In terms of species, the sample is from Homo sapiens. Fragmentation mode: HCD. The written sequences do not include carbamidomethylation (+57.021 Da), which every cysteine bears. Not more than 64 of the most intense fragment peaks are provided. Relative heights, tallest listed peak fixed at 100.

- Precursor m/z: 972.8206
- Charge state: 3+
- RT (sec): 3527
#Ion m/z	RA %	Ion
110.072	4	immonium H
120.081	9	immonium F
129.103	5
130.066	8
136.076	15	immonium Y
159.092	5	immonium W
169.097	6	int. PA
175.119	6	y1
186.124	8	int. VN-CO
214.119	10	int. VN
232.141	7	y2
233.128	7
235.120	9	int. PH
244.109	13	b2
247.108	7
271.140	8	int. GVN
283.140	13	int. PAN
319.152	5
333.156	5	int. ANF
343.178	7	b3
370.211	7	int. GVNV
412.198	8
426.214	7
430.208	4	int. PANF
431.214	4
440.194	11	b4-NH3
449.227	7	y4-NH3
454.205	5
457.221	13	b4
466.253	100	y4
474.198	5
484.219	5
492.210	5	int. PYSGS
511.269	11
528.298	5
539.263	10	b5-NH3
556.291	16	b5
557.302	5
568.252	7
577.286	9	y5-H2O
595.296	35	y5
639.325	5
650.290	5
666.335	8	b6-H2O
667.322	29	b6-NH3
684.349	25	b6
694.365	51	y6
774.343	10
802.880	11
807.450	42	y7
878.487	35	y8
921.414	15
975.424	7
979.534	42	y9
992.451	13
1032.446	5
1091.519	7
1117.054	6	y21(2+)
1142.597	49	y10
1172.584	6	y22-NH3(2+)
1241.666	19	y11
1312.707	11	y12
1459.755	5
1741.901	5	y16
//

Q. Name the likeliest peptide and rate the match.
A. WGVNVQPYSGSPANFAVYTALVEPHGR
Posterior probability: 0.99

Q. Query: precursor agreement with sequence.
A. Error +1.5 ppm vs. calculated m/z 972.8191.

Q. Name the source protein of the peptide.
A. Serine hydroxymethyltransferase, cytosolic (SHMT1, P34896), residues 111 to 137.

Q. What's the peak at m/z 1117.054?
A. The peak at m/z 1117.054 is y21(2+): the last 21 residues (PYSGSPANFAVYTALVEPHGR), charge 2+.

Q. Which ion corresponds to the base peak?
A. m/z 466.253 corresponds to y4, i.e. the last 4 residues (PHGR), charge 1+.